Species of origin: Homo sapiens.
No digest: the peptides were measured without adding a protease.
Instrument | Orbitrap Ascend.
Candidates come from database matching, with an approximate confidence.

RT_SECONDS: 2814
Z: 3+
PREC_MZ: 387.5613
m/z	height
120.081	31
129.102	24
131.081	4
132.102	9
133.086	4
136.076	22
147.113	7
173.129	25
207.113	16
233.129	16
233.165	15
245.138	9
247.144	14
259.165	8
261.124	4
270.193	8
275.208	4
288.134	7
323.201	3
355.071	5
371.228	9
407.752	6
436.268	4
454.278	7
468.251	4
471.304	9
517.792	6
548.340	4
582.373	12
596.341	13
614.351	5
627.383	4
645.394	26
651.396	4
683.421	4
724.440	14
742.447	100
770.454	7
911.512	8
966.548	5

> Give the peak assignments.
{"y1": 147.113, "y2": 275.208, "y5": 548.340, "y6": 645.394, "y6^2+": 323.201, "y7": 742.447, "y1-H2O": 129.102, "y6-H2O": 627.383, "y7-H2O": 724.440, "b3-H2O": 288.134, "a2": 131.081, "int PPSSVK": 596.341, "imm F": 120.081}

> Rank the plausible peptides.
ASFLPPSSVKK
Chance of being right: 0.99
Alternatives: nothing close

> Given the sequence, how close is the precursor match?
The calculated m/z is 387.5606, so the error is +1.7 ppm.